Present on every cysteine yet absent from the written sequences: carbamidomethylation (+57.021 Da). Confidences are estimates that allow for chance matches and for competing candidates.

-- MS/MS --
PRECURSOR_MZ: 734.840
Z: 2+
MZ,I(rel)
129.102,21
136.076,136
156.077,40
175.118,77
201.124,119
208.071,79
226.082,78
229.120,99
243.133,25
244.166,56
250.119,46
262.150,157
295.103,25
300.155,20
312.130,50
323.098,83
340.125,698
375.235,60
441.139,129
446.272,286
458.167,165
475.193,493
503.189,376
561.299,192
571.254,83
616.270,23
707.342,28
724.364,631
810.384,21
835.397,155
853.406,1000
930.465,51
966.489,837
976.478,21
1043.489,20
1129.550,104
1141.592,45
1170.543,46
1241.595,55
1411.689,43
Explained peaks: immonium Y at 136.076, y1 at 175.118, LS internal at 201.124, b2-18 at 208.071, b2 at 226.082, LE internal at 243.133, y2 at 262.150, DAL internal at 300.155, a3 at 312.130, b3-17 at 323.098, b3 at 340.125, y3 at 375.235, y4 at 446.272, a4 at 475.193, b4 at 503.189, y5 at 561.299, b5 at 616.270, y6-17 at 707.342, y6 at 724.364, y7-18 at 835.397, y7 at 853.406, y8 at 966.489, y9 at 1129.550
Interpretation: (-17.03)-QNNYLEYDALSR, 0.50 or (-17.03)-QNNYLEYDAISR, 0.50
I/L variants: identical fragment masses.
Precursor neutral mass: 1467.665 Da

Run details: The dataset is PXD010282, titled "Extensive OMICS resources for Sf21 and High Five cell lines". The study covers Spodoptera frugiperda and Trichoplusia ni. Sample details: strain: High Five; material: cells; extract: tryptic peptides, high pH reversed-phase prefractionated; method: MaxQuant Andromeda peak list, HCD FTMS. Proteolysis: trypsin. Processing: isotope clusters collapsed and converted to charge 1; other peaks left as measured.